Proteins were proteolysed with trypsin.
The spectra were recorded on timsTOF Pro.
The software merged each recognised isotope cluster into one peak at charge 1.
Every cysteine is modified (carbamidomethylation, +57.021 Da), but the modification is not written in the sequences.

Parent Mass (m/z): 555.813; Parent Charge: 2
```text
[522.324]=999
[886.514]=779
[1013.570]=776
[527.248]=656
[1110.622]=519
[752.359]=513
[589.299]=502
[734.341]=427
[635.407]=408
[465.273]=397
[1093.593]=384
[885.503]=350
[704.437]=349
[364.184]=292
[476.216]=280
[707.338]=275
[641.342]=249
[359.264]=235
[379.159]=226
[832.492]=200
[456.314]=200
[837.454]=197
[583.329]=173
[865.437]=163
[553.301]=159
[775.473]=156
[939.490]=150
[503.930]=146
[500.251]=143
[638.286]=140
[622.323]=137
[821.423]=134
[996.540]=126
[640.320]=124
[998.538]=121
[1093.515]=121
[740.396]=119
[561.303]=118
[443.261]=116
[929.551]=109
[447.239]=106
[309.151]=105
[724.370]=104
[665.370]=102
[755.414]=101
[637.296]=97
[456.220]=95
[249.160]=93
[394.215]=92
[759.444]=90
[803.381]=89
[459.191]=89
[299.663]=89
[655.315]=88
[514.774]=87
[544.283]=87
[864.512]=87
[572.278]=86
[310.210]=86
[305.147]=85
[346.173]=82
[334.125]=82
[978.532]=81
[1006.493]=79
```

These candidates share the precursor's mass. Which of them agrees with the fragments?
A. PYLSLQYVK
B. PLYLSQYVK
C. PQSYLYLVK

C.

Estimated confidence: 99%
Fragment matches:
346.173 → internal SYL-H2O
359.264 → y3
364.184 → internal SYL
379.159 → internal QSY
443.261 → y7 2+
459.191 → b4-NH3
476.216 → b4
522.324 → y4
527.248 → internal SYLY
553.301 → internal YLYL
561.303 → a5
572.278 → b5-NH3
589.299 → b5
635.407 → y5
734.341 → b6-H2O
752.359 → b6
865.437 → b7
885.503 → y7
996.540 → y8-NH3
1013.570 → y8
1110.622 → p